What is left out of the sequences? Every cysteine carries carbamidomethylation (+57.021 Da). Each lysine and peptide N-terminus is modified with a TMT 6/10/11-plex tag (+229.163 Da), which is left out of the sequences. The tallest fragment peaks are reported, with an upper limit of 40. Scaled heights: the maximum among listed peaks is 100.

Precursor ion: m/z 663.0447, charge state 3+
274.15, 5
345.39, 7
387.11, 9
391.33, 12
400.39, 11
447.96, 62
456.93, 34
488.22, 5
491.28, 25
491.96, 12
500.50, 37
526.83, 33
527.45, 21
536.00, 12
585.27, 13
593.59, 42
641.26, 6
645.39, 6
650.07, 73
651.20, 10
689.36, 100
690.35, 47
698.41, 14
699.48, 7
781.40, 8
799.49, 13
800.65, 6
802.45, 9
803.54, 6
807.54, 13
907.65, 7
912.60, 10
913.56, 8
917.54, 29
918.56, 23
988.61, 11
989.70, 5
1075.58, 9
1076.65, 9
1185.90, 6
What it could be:
1. GAQVLTISADLPFAQAR | 99%
Chemical formula: C86[13C]4H148N23[15N]O26
Precursor error: +1.1 ppm
Share of listed intensity explained: 74%
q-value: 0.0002
Protein match: Thiol peroxidase (PAPYR_3549, A0ABQ8UNY7)
Residues: 78-94
Organism: Paratrimastix pyriformis
Residues whose order the peaks leave open: G1-V4, P12-A14, Q15-R17
Fragment assignments: 689.36 is y6; 345.39 is y6^2; 802.45 is y7; 917.54 is y8; 988.61 is y9; 1075.58 is y10; 645.39 is y12^2; 585.27 is b4; 799.49 is b6; 400.39 is b6^2; 912.60 is b7; 456.93 is b7^2; 500.50 is b8^2; 536.00 is b9^2; 593.59 is b10^2; 650.07 is b11^2; 807.54 is b14^2; 781.40 is b6-H2O; 491.28 is b8-H2O^2; 526.83 is b9-H2O^2; 698.41 is b5 or b12^2; 690.35 is y6 13C; 800.65 is b6 13C; 803.54 is y7 13C; 989.70 is y9 13C

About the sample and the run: The sample was obtained from Paratrimastix pyriformis. Sample conditions: material: cells; tmt channels: differential centrifugation subcellular fractions (LOPIT). Proteins were digested with trypsin. Fragment spectra were generated by CID and measured on Orbitrap Fusion. Fragments were measured at unit resolution, so match them within 0.5 m/z.